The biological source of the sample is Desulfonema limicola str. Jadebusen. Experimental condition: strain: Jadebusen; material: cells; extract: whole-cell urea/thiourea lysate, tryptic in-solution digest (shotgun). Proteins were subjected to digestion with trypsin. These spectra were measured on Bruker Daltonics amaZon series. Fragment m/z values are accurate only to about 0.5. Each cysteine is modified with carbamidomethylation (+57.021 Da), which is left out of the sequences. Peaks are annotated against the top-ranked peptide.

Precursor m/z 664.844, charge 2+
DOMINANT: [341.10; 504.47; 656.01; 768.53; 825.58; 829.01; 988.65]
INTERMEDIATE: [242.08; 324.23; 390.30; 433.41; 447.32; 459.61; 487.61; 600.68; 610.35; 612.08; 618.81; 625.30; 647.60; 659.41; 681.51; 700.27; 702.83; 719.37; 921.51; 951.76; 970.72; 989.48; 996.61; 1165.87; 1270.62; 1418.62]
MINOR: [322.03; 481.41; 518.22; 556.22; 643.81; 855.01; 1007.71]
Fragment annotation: 390.30 y4, 447.32 y5, 610.35 y6, 681.51 y7, 768.53 y8, 825.58 y9, 988.65 y10, 242.08 b3, 504.47 b5, 719.37 b8, 996.61 b11, 921.51 b10-18, 341.10 b4 or y7(2+), 656.01 p-18(2+), 989.48 y10+i
First choice: AGLVYGSAYGGSVK (very high)
Mods: none | Backbone bonds with an ion: 9 of 13 | Source protein: Phosphoenolpyruvate carboxykinase (ATP) (pckA, A0A975GEF4) | Location: 195-208 | Taxon: Desulfonema limicola | Neutral mass: 1327.673 Da